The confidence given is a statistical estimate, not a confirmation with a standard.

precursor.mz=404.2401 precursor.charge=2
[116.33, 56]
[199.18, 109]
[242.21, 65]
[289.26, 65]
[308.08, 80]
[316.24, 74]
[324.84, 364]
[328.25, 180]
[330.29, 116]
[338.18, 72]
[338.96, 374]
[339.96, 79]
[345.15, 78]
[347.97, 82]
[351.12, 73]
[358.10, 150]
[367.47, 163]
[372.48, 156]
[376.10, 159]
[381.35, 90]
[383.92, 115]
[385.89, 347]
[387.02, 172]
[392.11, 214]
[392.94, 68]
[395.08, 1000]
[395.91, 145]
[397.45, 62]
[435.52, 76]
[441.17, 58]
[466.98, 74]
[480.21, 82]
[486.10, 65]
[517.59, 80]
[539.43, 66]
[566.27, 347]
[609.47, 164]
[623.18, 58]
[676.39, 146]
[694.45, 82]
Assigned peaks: 328.25: y3; 566.27: y5; 694.45: y6; 347.97: y6++; 242.21: b2; 480.21: b4; 676.39: b6; 338.96: b6++ or y6-H2O++; 395.08: parent-H2O++
Proposed sequence: IQTHPVL
Reliability: strong, 95%
Modified residues: none; Formula: C37H62N10O10; Mass error: +0.8 ppm; Bond coverage: 4 of 6; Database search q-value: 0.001; Measured neutral mass: 806.466 Da; Specificity: one end was not made by the enzyme; Order not shown by the fragments: T3-H4, P5-V6

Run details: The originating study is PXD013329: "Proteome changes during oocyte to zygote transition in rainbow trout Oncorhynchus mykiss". The sample originates from Oncorhynchus mykiss. The study measures proteome changes in rainbow trout eggs across the oocyte-to-zygote transition using label-free quantification. Eggs from six females were sampled unfertilized and at 50 min, 200 min and 15 h after fertilization. Conditions of this sample: material: egg; extract: 1% SDS lysate, in-gel trypsin digest. Peptides were generated by digestion with trypsin. Spectra from LTQ Orbitrap Elite, fragmentation method CID. MS2 resolution: low (0.5 m/z tolerance).